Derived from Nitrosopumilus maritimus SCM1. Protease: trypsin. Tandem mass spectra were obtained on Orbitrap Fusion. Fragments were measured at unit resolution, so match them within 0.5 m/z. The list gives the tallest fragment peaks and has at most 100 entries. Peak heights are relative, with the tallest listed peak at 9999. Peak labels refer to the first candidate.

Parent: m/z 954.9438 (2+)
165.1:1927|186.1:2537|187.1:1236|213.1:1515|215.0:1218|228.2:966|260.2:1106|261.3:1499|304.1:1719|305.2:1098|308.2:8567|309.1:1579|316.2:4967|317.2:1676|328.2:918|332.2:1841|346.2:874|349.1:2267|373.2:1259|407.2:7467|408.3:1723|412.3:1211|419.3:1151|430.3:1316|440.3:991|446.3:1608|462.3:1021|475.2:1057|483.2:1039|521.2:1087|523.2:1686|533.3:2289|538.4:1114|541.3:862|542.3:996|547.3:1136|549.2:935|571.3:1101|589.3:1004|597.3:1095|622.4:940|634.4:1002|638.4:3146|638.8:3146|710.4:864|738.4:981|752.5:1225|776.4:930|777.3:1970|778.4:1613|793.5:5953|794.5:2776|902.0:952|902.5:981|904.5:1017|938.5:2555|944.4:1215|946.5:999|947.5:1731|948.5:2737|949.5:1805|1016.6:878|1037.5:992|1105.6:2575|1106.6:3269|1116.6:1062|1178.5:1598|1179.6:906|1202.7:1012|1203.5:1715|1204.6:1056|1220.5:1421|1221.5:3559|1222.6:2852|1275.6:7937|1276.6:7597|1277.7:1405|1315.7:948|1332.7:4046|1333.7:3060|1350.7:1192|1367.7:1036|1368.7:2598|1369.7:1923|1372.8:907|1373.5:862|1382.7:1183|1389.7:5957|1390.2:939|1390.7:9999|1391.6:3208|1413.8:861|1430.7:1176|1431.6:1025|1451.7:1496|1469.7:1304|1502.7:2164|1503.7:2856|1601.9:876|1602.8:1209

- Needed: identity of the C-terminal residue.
  K, lysine.

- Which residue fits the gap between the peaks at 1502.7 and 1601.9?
  The gap comes to 99.2. The residue that fits is valine (V), residue mass 99.1.

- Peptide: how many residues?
  Residues: 17.

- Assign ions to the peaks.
  b2: 308.2
y11: 1275.6
y11 isotope: 1276.6
b3: 407.2
y13: 1389.7
y7: 793.5
y12: 1332.7
y11++: 638.4
y12 isotope: 1333.7
y7 isotope: 794.5
y5: 533.3
y14: 1502.7
y3: 332.2
b3 isotope: 408.3
y4: 446.3
y10: 1178.5
y2: 261.3
b10: 1116.6
y8-NH3: 904.5
b6: 634.4
y12-NH3: 1315.7
y7-NH3: 776.4
y10 isotope: 1179.6
y15: 1601.9
y9++: 541.3

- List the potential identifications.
  FC(cam)VIGGPPC(cam)QPYSNANK, probability 0.99

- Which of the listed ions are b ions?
  b2, b3, b6 and b10.